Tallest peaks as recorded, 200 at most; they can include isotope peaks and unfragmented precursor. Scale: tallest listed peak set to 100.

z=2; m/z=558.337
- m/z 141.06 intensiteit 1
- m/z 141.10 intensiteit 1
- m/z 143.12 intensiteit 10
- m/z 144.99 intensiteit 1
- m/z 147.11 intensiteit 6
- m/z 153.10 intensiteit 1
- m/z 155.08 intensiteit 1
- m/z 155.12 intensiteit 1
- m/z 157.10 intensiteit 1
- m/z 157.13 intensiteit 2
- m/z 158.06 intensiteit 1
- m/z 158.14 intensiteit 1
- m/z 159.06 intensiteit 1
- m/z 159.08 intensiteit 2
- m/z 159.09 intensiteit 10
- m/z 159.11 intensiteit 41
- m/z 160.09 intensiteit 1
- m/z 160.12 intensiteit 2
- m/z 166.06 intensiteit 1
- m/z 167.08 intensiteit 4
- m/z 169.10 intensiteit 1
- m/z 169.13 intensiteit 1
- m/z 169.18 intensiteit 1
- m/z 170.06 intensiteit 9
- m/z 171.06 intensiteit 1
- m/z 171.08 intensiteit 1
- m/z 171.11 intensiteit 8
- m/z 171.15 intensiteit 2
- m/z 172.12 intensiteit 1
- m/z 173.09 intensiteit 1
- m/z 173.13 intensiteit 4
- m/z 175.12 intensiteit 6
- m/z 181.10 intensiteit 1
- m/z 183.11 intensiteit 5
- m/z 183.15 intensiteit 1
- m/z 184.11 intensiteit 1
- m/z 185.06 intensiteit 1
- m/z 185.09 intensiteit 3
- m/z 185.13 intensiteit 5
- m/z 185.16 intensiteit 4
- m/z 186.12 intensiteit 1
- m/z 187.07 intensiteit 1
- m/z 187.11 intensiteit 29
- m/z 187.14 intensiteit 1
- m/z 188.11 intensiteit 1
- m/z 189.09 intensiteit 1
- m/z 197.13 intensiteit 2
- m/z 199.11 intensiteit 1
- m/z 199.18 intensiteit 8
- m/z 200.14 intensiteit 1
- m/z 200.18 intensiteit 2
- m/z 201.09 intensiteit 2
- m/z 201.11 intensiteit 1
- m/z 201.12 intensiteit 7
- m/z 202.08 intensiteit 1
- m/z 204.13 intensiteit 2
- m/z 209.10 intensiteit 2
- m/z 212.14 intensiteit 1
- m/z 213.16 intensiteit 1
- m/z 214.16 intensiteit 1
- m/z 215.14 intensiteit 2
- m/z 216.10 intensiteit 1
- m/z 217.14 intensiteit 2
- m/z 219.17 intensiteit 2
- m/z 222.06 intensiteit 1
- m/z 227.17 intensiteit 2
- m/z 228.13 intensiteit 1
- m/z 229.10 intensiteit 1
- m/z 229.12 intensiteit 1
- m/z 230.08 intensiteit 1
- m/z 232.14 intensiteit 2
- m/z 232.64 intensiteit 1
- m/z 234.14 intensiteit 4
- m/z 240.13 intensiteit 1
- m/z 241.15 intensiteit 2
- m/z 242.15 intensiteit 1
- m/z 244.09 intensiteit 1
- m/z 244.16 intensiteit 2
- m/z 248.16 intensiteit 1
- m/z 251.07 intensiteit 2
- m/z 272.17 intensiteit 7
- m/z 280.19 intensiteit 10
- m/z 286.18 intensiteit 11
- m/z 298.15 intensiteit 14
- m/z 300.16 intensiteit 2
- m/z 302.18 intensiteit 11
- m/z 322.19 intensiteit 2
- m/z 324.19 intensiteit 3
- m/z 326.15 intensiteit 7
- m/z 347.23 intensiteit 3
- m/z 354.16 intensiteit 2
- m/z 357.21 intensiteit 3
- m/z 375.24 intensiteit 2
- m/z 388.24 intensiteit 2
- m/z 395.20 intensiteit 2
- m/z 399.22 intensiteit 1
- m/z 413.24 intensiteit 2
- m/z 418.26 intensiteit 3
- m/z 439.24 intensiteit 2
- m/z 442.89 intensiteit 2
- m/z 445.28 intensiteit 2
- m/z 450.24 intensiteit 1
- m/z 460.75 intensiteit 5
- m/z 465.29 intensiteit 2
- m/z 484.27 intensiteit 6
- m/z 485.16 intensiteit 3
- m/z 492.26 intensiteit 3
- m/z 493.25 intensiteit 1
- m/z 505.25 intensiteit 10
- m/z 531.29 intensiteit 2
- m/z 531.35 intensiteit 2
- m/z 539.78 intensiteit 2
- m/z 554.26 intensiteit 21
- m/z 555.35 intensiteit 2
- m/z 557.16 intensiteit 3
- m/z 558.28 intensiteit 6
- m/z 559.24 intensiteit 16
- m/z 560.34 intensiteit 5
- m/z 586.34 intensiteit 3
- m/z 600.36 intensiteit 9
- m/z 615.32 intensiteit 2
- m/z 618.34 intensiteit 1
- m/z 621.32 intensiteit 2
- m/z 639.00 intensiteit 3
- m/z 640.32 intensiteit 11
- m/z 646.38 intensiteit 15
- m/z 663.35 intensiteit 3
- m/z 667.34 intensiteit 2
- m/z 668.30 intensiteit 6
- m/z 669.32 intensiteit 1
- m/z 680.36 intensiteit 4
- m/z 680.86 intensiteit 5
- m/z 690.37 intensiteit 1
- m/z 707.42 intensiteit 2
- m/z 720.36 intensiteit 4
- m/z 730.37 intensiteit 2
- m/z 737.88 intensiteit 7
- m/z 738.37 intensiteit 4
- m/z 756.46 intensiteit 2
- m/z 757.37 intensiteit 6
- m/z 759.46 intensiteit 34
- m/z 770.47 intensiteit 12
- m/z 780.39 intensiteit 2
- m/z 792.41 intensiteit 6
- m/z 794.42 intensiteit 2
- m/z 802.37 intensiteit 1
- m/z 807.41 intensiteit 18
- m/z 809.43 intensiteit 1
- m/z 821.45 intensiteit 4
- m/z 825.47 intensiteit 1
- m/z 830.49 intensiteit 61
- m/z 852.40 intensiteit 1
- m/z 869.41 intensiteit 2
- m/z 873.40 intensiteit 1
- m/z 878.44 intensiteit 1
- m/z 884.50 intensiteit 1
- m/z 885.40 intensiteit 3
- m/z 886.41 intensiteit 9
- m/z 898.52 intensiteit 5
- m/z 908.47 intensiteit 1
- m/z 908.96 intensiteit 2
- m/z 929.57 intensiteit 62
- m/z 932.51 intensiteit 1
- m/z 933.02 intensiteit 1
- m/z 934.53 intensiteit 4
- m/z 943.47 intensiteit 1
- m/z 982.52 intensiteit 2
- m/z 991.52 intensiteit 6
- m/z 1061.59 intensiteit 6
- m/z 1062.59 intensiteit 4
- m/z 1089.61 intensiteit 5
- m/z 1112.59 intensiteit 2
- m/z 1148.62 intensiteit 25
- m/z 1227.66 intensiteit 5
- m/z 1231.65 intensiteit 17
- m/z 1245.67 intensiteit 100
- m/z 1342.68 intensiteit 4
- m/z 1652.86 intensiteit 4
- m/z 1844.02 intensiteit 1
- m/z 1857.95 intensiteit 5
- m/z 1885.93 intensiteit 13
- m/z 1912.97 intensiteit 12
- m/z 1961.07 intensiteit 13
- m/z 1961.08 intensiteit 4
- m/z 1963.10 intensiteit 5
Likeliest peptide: SVVALDLAISK
Confidence: very strong
Modified residues: none | Share of listed intensity explained: 29% | Termini: one end was not made by the enzyme
Peak labels: 929.57 -> y9, 830.49 -> y8, 159.11 -> a2, 759.46 -> y7, 187.11 -> b2, 646.38 -> y6, 286.18 -> b3, 147.11 -> y1, 234.14 -> y2, 347.23 -> y3, 357.21 -> b4, 418.26 -> y4, 413.24 -> internal-ALDL, 160.12 -> a2 isotope, 531.35 -> y5, 300.16 -> internal-ALD, 465.29 -> y9++, 188.11 -> b2 isotope, 169.10 -> b2-H2O

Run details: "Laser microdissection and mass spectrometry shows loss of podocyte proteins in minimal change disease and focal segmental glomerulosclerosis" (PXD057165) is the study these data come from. The sample under study is from Homo sapiens. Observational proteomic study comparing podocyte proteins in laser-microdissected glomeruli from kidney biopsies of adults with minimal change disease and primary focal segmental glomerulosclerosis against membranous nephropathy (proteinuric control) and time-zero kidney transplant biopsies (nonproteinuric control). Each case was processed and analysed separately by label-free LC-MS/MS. Sample details: material: kidney glomeruli (laser-microdissected, FFPE biopsy); clinical group: membranous nephropathy. Protease used: trypsin. Instrument for these spectra: Q Exactive.